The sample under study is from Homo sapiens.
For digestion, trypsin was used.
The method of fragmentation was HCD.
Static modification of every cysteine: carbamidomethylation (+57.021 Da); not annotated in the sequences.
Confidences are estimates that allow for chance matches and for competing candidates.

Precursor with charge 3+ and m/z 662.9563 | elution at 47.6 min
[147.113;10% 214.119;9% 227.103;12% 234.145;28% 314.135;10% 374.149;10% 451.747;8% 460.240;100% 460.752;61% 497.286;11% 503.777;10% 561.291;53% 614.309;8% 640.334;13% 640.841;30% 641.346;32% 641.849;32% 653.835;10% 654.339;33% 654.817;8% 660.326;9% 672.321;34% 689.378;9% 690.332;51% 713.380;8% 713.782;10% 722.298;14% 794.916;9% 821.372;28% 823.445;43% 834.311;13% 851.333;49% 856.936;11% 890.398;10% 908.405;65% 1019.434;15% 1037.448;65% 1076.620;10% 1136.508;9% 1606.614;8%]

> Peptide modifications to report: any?
Nope.

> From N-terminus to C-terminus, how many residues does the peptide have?
Residues: 17.

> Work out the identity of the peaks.
y1 = 147.113; y2 = 234.145; y4 = 460.240; y5 = 561.291; y6 = 690.332; y7 = 821.372; y8 = 908.405; y9 = 1037.448; y10 = 1136.508; b2 = 214.119; b3 = 374.149; b6 = 722.298; b7 = 851.333; y6-H2O = 672.321; y8-H2O = 890.398; y9-H2O = 1019.434; b7-NH3 = 834.311; internal-PE = 227.103; internal-PES = 314.135

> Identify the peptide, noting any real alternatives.
VNCYGQEVESMETPESK, confident, 99%

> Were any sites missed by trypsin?
Missed sites: 0.

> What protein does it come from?
Zinc finger and BTB domain-containing protein 14 (ZBTB14, O43829), residues 213 to 229.

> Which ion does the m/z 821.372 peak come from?
m/z 821.372 represents y7, namely the last 7 residues (METPESK), charge 1+.

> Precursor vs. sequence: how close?
The error is +6.2 ppm, given a calculated m/z of 662.9522.